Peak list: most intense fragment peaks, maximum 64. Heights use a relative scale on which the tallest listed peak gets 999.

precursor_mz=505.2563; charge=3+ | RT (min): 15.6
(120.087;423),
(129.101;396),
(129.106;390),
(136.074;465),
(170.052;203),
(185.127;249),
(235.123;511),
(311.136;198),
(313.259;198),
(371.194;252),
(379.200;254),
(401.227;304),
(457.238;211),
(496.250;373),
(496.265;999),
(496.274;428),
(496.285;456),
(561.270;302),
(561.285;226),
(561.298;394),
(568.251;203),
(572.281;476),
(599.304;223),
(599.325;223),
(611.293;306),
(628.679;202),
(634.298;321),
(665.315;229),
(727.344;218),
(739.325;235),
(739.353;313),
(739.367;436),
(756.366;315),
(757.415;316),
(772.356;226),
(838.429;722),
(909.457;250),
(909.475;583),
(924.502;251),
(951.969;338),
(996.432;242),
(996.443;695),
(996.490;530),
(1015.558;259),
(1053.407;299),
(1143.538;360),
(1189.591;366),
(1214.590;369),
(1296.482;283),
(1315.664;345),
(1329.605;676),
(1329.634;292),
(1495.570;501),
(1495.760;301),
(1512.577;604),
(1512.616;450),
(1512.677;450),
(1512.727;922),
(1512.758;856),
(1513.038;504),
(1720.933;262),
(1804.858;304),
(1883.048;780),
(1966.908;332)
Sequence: ALDAFSAVQDPHSR 99%
Formula: C65H100N20O22 | Calculated monoisotopic mass: 1512.7321 Da | Error: +9.9 ppm | Matched intensity: 23% | Backbone bonds with an ion: 9 of 13 | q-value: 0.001 | Organism: Homo sapiens | Observed mass: 1512.747 Da
Marked peaks: y4 = 496.265; y7 = 838.429; y12 = 1329.605; y9 = 996.490; y10++ = 572.281; y11 = 1214.590; y10 = 1143.538; y6 = 739.353; y5 = 611.293; b4 = 371.194; y8 = 909.457; b2 = 185.127; y12++ = 665.315

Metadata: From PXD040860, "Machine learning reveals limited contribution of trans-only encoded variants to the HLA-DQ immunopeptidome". Sample: Homo sapiens. Sample conditions: run type: fraction series; strain: IHW09063; material: HLA-homozygous B lymphoblastoid cells; medium: RPMI with 15% fetal bovine serum and sodium pyruvate; extract: HLA-DQ-bound peptides (SPVL3 antibody affinity eluate); fraction: RP-HPLC fraction 19. These are peptides measured without any protease digest. Tandem mass spectra were obtained on TripleTOF 5600.